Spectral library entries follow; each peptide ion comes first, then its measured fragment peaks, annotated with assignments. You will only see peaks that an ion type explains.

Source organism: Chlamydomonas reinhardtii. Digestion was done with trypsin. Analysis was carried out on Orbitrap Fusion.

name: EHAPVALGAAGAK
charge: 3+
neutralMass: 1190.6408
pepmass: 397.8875
masses: [84.081, 86.097, 129.102, 147.113, 249.098, 267.109, 275.172, 338.145, 346.207, 417.243, 474.266, 587.353, 605.304]
heights: [0.23, 1.00, 0.22, 0.11, 0.06, 0.09, 0.08, 0.36, 0.10, 0.06, 0.62, 0.12, 0.23]
label: ["Imm-K-NH3", "Imm-L/I", "y1-H2O", "y1", "b2-H2O", "b2", "y3", "b3", "y4", "y5", "y6", "y7", "b6"]
How sure: 99%

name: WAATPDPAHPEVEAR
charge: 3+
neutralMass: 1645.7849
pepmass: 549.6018
masses: [110.071, 159.092, 213.087, 230.128, 246.156, 258.123, 310.139, 329.161, 350.685, 419.214, 430.209, 503.258, 543.927, 609.298, 659.821, 686.337, 686.836, 695.341, 700.362, 730.860, 820.392, 837.420, 1005.510, 1217.589]
heights: [0.14, 0.55, 0.13, 0.29, 0.19, 0.33, 0.11, 0.11, 0.11, 0.23, 0.08, 0.91, 0.11, 1.00, 0.28, 0.15, 0.23, 0.38, 0.72, 0.23, 0.13, 0.16, 0.30, 0.13]
label: ["Imm-H", "Imm-W", "internal PD", "a2", "y2", "b2", "internal PDP", "b3", "y6²⁺", "y7²⁺", "b4", "y9²⁺", "precursor-NH3³⁺", "y11²⁺", "y12²⁺", "y13-H2O²⁺", "y13-H2O²⁺ iso1", "y13²⁺", "y6", "y14²⁺", "y7-NH3", "y7", "y9", "y11"]
How sure: 99%